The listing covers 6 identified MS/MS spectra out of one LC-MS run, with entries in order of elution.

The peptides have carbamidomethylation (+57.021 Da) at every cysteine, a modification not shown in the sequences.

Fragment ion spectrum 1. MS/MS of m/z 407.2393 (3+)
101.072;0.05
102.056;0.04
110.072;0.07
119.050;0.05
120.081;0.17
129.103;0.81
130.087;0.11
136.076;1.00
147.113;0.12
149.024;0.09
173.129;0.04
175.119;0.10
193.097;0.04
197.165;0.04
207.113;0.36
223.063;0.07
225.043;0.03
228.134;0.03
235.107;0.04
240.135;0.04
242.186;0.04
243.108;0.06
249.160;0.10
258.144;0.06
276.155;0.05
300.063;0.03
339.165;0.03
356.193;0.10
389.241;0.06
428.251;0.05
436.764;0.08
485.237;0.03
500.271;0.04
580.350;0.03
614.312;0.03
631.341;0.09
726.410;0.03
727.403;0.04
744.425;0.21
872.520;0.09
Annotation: 147.113: y1 +K, 276.155: y2 +E, 389.241: y3 +L, 631.341: y5 +NQ, 744.425: y6 +L, 872.520: y7 +K, 436.764: y7^2+, 235.107: b2 +AY, 129.103: y1-18, 130.087: y1-17, 258.144: y2-18, 500.271: y4-17, 614.312: y5-17, 726.410: y6-18, 727.403: y6-17, 428.251: y7-17^2+, 207.113: a2, 228.134: int LN, 242.186: int IK, 243.108: int NQ, 356.193: int LNQ, 485.237: int NQLE, 101.072: Q immonium, 102.056: E immonium, 136.076: Y immonium
Proposed sequence: AYIKLNQLEK
Probability: 99%
Formula: C56H94N14O16
Cleavages seen: 7 of 9
Order not shown by the fragments: A1-Y2, N6-Q7

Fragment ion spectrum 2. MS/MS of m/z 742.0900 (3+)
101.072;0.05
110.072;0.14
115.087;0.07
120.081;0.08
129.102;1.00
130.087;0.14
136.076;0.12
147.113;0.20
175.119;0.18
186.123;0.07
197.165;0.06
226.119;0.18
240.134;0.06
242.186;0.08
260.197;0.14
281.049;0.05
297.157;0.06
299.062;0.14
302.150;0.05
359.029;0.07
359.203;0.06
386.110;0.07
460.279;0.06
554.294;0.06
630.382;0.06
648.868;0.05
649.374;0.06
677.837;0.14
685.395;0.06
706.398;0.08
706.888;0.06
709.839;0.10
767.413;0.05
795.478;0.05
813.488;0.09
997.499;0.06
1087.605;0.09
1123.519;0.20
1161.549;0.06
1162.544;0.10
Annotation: 147.113: y1 +K, 260.197: y2 +L, 460.279: y4 +AE, 630.382: y6 +AV, 1087.605: y10, 706.398: y13^2+ +PQV, 242.186: b2 +KL, 813.488: b7, 129.102: y1-18, 130.087: y1-17, 648.868: y12-18^2+, 795.478: b7-18, 297.157: int APQ, 101.072: Q immonium, 649.374: y12-18^2+ isotope
Proposed sequence: KLKEDKAPQVDVDKAVAELK
Probability: 90%
Formula: C98H170N26O32
Cleavages seen: 7 of 19
Order not shown by the fragments: K1-L2, K3-A7, P8-V10, D11-K14, A15-V16, A17-E18

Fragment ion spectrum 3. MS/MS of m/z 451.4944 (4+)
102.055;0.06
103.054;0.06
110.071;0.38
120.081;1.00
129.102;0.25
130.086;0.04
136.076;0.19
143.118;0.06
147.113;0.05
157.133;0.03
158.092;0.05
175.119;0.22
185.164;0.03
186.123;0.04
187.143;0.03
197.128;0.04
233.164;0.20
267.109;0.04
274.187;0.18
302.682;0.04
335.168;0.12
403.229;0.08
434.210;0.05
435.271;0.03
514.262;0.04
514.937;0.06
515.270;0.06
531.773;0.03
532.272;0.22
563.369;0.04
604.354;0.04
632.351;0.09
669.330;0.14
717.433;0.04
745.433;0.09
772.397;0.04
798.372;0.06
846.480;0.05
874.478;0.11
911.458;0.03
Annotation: 175.119: y1 +R, 274.187: y2 +V, 403.229: y3 +E, 532.272: y4 +E, 669.330: y5 +H, 335.168: y5^2+, 798.372: y6 +E, 911.458: y7 +L, 514.937: y12^3+, 158.092: y1-17, 514.262: y4-18, 233.164: a2, 267.109: int EH, 434.210: int YNR, 102.055: E immonium, 110.071: H immonium, 120.081: F immonium, 136.076: Y immonium, 515.270: y12^3+ isotope
Proposed sequence: FIYNRVVLEHEEVR
Probability: 99%
Formula: C82H127N23O23
Cleavages seen: 8 of 13
Order not shown by the fragments: F1-I2, Y3-V7

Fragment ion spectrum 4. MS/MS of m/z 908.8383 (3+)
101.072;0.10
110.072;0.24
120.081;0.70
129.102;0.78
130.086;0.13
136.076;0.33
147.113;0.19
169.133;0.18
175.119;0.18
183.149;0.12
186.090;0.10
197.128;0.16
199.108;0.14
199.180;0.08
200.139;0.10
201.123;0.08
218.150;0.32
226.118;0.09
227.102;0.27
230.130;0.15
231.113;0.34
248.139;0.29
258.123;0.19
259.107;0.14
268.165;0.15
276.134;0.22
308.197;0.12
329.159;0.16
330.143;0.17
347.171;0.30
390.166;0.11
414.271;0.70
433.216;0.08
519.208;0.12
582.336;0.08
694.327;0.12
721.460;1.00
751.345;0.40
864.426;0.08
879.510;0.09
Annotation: 147.113: y1 +K, 218.150: y2 +A, 414.271: y4 +PV, 721.460: y7 +PPI, 276.134: b2 +QF, 347.171: b3 +A, 129.102: y1-18, 130.086: y1-17, 200.139: y2-18, 201.123: y2-17, 258.123: b2-18, 259.107: b2-17, 329.159: b3-18, 330.143: b3-17, 101.072: a1, 248.139: a2, 169.133: int PV-28, 197.128: int PV, 199.108: int PE-28, 227.102: int PE, 268.165: int PVA, 308.197: int PPI, 390.166: int PEY, 519.208: int PEYE, 120.081: F immonium, 136.076: Y immonium
Proposed sequence: QFAPEYEKIANILKDKDPPIPVAK
Probability: 90%
Formula: C127H202N30O36
Cleavages seen: 6 of 23
Order not shown by the fragments: Q1-F2, P4-D17, P18-I20, P21-V22

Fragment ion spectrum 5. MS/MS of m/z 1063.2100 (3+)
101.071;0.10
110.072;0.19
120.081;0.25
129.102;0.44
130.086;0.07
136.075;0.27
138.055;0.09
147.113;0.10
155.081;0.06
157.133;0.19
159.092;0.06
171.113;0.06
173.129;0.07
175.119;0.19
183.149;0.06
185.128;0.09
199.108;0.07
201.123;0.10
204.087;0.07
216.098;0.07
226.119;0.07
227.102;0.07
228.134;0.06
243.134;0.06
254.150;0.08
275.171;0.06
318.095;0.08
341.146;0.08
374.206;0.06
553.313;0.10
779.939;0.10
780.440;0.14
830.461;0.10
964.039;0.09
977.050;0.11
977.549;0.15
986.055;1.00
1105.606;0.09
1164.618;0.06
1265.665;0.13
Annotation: 175.119: y1 +R, 1105.606: y9, 553.313: y9^2+, 779.939: y13^2+, 830.461: y14^2+ +T, 986.055: y17^2+ +PTL, 1164.618: y20^2+ +LED, 1265.665: y22^2+ +SD, 185.128: b2 +AL, 977.050: y17-18^2+, 977.549: y17-17^2+, 254.150: b3-18, 157.133: a2, 171.113: int GI, 173.129: int LS-28, 199.108: int PT, 201.123: int LS, 228.134: int VQ, 243.134: int LE, 318.095: int SDD, 101.071: Q immonium, 120.081: F immonium, 780.440: y13^2+ isotope
Proposed sequence: ALSDDGVSDLEDPTLTPLKDTERFGIVQR
Probability: 90%
Formula: C137H223N37O50
Cleavages seen: 8 of 28
Order not shown by the fragments: A1-L2, S3-V7, S8-D9, L10-D12, P13-L15, P17-D20, T21-Q28

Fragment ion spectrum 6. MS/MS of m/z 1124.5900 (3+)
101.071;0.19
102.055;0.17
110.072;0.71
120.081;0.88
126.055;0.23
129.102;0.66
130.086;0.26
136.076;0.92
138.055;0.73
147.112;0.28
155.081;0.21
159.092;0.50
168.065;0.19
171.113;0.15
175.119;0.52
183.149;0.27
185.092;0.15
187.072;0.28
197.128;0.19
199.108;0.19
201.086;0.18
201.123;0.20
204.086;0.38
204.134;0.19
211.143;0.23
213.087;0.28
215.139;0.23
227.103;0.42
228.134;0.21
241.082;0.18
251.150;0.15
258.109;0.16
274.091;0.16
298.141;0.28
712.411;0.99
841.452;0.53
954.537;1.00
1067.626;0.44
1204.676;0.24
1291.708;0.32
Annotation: 175.119: y1 +R, 712.411: y7, 841.452: y8 +E, 954.537: y9 +I, 1067.626: y10 +L, 1204.676: y11 +H, 1291.708: y12 +S, 187.072: b2 +EG, 102.055: a1, 101.071: Q immonium, 110.072: H immonium
Proposed sequence: EGISQEALHTQMLTAVQEISHLIEPLANAAR as its M+1 isotope
Probability: 90%
Formula: C145H240N42O48S
Cleavages seen: 8 of 30
Order not shown by the fragments: E1-G2, I3-I19, P25-A30

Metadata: Source organism: Homo sapiens. Conditions of this sample: material: primary fibroblasts; treatment: interleukin 1-beta; extract: cytoplasmic fraction; method: Q Exactive, data-dependent, label-free. Digested with trypsin. The spectra were recorded with HCD fragmentation.